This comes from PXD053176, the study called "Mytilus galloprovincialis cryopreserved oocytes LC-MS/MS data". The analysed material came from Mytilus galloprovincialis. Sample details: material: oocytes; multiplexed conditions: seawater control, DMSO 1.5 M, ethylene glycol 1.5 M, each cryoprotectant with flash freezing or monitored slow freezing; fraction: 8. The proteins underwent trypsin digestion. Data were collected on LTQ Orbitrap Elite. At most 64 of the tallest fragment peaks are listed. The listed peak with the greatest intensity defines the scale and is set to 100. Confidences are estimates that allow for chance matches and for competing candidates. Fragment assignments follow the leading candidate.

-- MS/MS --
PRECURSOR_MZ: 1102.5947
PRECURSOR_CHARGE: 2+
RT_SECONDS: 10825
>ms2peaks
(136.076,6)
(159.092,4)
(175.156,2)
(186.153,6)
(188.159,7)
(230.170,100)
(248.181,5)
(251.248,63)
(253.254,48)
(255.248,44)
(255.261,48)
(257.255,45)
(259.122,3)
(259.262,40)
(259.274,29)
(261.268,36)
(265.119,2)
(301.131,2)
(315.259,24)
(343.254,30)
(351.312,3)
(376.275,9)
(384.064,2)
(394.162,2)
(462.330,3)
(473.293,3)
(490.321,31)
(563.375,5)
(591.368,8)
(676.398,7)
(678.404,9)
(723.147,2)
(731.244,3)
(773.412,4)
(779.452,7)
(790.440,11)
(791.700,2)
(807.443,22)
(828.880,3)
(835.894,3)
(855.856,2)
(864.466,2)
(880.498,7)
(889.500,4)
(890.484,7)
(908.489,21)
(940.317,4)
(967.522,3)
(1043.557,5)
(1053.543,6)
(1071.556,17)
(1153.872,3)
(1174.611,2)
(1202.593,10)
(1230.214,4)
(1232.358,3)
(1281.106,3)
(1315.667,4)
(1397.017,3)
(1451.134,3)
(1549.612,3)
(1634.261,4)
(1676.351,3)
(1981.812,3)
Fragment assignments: 376.275 (y1 +K(+229.16)), 676.398 (y3 +WN), 790.440 (y4 +N), 889.500 (y5 +V), 343.254 (b1 +(+229.16)-L), 490.321 (b2 +F), 591.368 (b3 +T), 678.404 (b4 +S), 807.443 (b5 +E), 908.489 (b6 +T), 1071.556 (b7 +Y), 1202.593 (b8 +M), 1315.667 (b9 +L), 473.293 (y2-NH3), 773.412 (y4-NH3), 890.484 (b6-H2O), 1053.543 (b7-H2O), 315.259 (a1), 462.330 (a2), 563.375 (a3), 779.452 (a5), 880.498 (a6), 1043.557 (a7), 394.162 (int ETY), 136.076 (Imm-Y), 159.092 (Imm-W), 230.170 (intact tag)
Suggested sequence: (+229.16)-LFTSETYMLVNWNK(+229.16) 0.99
PTMs: a TMT 6/10/11-plex tag on the N-terminus and a TMT 6/10/11-plex tag on K14
Chemical formula: C97[13C]8H160N20[15N]2O27S
Explained intensity: 45%
Backbone bonds with an ion: 12 of 13
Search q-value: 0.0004
Protein match: VWFD domain-containing protein (MGAL_10B092382A, A0A8B6HNF8)
Location: 1897-1910
Protein's organism: Mytilus galloprovincialis
Residues whose order the peaks leave open: W12-N13